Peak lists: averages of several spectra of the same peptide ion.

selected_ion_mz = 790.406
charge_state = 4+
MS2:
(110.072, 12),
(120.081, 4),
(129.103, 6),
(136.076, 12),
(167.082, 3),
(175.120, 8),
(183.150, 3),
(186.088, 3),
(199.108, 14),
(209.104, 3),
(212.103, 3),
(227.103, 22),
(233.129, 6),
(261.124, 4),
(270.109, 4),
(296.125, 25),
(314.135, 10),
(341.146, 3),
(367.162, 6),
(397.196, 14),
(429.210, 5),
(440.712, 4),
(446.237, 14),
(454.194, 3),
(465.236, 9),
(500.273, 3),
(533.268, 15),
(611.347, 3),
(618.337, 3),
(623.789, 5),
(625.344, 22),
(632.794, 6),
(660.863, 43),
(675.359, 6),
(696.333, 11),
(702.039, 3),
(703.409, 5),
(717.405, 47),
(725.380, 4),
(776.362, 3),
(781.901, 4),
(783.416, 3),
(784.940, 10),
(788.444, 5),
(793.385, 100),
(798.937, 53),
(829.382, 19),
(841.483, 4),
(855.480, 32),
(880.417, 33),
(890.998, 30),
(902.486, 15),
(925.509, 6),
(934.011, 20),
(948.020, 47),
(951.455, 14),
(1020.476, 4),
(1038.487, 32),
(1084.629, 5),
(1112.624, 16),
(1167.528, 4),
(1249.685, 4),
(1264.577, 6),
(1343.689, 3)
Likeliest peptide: RGGSFIGLNPIHALYLANPESASPYSPSSR (prob. 99%)
Modified residues: none | Share of listed intensity explained: 85% | Order not shown by the fragments: R1-I6, P27-S29
Annotation: 110.072 (immonium H); 120.081 (immonium F); 175.120 (y1); 186.088 (int AN); 199.108 (int PE-CO); 209.104 (int HA); 212.103 (int NP); 227.103 (int PE); 233.129 (int PY-CO); 261.124 (int PY); 296.125 (int PES-H2O); 314.135 (int PES); 341.146 (int NPE); 397.196 (y7²⁺); 429.210 (y4-NH3); 440.712 (y8²⁺); 446.237 (y4); 500.273 (b10²⁺); 533.268 (y5); 618.337 (b6); 623.789 (y12-H2O²⁺); 625.344 (b12²⁺); 632.794 (y12²⁺); 660.863 (b13²⁺); 675.359 (b7); 696.333 (y6); 717.405 (b14²⁺); 776.362 (y7-NH3); 788.444 (b8); 793.385 (y7); 798.937 (b15²⁺); 855.480 (b16²⁺); 880.417 (y8); 890.998 (b17²⁺); 902.486 (b9); 948.020 (b18²⁺); 951.455 (y9); 1020.476 (y10-H2O); 1038.487 (y10); 1084.629 (a11); 1112.624 (b11); 1167.528 (y11); 1249.685 (b12); 1264.577 (y12)

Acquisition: Species of origin: Escherichia coli. How were the ions fragmented? By HCD.